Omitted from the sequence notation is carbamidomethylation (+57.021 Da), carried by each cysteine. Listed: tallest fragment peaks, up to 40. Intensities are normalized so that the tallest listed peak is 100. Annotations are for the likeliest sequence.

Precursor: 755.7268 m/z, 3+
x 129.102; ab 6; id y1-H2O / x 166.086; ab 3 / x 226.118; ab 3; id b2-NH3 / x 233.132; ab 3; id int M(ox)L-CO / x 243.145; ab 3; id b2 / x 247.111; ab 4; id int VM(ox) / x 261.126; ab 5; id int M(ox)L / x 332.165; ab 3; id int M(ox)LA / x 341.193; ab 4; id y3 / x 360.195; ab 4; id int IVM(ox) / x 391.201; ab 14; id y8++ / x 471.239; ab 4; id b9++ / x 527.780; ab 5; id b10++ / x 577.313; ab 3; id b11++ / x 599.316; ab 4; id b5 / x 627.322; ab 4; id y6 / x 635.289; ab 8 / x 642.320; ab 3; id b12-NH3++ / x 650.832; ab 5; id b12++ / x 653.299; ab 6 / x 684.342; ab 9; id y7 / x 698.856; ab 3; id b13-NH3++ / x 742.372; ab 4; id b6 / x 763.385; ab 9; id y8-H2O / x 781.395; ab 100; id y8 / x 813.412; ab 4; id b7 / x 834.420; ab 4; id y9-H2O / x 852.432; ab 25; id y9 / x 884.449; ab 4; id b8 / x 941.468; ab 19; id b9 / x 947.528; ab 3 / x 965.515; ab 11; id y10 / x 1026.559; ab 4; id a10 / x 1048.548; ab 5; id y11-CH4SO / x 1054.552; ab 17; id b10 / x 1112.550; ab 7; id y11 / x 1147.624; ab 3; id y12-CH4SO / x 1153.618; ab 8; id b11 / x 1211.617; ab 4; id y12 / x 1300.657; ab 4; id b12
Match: NKENLE(me)AAGIVM(ox)LAPGTGQGHK
ID confidence: 80%
Other contenders: NKE(me)NLEAAGIVM(ox)LAPGTGQGHK, probability 5%
These differ only in where the modification sits.

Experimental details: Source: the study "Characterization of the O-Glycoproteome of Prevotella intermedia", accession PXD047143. Derived from Prevotella intermedia ATCC 25611 = DSM 20706. Sample details: strain: ATCC 25611. The protein sample was treated with trypsin for digestion. Note that the instrument was Orbitrap Fusion Lumos.